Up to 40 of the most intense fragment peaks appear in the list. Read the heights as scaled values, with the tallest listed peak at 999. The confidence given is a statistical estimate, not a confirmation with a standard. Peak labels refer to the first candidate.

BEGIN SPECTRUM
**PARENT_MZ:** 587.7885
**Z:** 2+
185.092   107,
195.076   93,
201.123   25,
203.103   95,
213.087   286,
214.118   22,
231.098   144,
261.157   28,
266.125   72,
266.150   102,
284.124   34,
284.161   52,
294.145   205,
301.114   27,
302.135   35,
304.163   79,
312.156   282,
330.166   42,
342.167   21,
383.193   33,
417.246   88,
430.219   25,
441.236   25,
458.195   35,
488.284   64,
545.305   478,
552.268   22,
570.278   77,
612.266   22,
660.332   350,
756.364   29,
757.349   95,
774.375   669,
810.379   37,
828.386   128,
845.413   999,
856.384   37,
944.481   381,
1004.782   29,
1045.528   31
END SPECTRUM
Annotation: 304.163: y_2 +ER | 417.246: y_3 +L | 488.284: y_4 +A | 545.305: y_5 +G | 660.332: y_6 +D | 774.375: y_7 +N | 845.413: y_8 +A | 944.481: y_9 +V | 1045.528: y_10 +T | 231.098: b_2 +ET | 330.166: b_3 +V | 756.364: y_7-18 | 757.349: y_7-17 | 828.386: y_8-17 | 213.087: b_2-18 | 312.156: b_3-18 | 383.193: b_4-18 | 612.266: b_6-18 | 203.103: a_2 | 201.123: int(TV) | 301.114: int(AND)
Top hit: ETVANDGALER 99%
Monoisotopic mass: 1173.5626 Da
Explained intensity: 80%
Backbone bonds with an ion: 9 of 10
Species: Saccharomyces cerevisiae
Stretches of unproven order: E10-R11

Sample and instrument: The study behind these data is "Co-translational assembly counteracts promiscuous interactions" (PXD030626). Material from Saccharomyces cerevisiae was analysed. Sample details: material: affinity pull-down eluate. Proteolysis was carried out with trypsin. For these measurements the instrument was Orbitrap Fusion Lumos. Multiply charged fragments may be listed at their singly charged m/z, since the data were charge-deconvoluted.